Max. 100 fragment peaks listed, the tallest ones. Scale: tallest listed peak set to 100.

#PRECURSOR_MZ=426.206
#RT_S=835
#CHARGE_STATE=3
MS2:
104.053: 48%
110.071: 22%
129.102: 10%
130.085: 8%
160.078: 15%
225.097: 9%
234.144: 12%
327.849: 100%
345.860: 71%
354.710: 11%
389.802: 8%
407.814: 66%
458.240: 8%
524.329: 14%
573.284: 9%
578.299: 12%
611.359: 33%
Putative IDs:
1) MTESHLMVNSK, 0.90
Formula: C52H89N15O18S2 | Calculated mass: 1275.5951 Da | Matched intensity: 28% | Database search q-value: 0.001 | Species: Xenopus laevis | Measured neutral mass: 1275.596 Da
Peak annotations: 234.144 is y2, 578.299 is y5, 458.240 is y8²⁺, 573.284 is y10²⁺, 129.102 is y1-H2O, 130.085 is y1-NH3, 104.053 is imm. M, 110.071 is imm. H

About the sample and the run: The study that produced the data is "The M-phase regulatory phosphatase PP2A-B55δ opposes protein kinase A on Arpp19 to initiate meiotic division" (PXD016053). The sample was sourced from Xenopus laevis. Proteolysis was carried out with trypsin. Tandem mass spectra were obtained on Q Exactive Plus.